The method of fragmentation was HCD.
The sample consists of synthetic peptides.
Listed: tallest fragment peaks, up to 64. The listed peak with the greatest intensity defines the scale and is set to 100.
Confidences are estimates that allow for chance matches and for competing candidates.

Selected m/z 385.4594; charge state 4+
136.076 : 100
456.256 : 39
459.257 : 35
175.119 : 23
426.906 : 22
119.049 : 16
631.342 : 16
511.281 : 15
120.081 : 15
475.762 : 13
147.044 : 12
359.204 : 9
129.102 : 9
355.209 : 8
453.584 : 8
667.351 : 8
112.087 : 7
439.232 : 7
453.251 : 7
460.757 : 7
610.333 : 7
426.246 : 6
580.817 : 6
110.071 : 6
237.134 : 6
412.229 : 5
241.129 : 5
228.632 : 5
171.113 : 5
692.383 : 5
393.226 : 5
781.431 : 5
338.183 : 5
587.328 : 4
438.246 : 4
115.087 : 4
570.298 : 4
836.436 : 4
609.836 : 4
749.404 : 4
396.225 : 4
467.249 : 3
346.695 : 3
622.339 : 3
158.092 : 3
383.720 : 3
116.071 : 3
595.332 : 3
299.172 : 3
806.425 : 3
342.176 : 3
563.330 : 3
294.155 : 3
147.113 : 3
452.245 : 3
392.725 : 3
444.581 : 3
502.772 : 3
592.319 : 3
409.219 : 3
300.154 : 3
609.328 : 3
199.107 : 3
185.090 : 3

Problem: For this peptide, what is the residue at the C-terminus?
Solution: Residue: arginine (R).

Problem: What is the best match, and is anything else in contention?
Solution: YPTRAPSGPRPPSR
Confidence: 99%

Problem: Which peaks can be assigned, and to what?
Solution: 112.087 is imm(R-NH3), 136.076 is imm(Y), 158.092 is y1-NH3, 171.113 is internal PT-CO, 175.119 is y1, 185.090 is internal PS, 199.107 is internal PT, 228.632 is y4++, 342.176 is y3-NH3, 346.695 is y6-NH3++, 355.209 is y6++, 359.204 is y3, 383.720 is y7++, 393.226 is y11+++, 412.229 is internal RAPS, 426.246 is internal PTRA, 426.906 is y12+++, 438.246 is y4-H2O, 439.232 is y4-NH3, 456.256 is y4, 459.257 is y13+++, 467.249 is y9-NH3++, 475.762 is y9++, 502.772 is y10-NH3++, 511.281 is y10++, 580.817 is y11-NH3++, 592.319 is internal PSGPRP, 595.332 is y5-NH3, 610.333 is internal PTRAPS, 631.342 is y12-NH3++, 692.383 is y6-NH3, 749.404 is y7-NH3, 836.436 is y8-NH3

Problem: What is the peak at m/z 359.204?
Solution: The ion y3 gives the peak at m/z 359.204; it corresponds to the last 3 residues (PSR), charge 1+.

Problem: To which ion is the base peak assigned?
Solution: m/z 136.076: imm(Y), the immonium ion of tyrosine.

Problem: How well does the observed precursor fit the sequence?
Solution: Against the calculated m/z of 385.4601, the error is -1.9 ppm.

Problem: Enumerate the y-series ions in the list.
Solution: y1, y3, y4, y6, y7, y9, y10, y11, y12 and y13.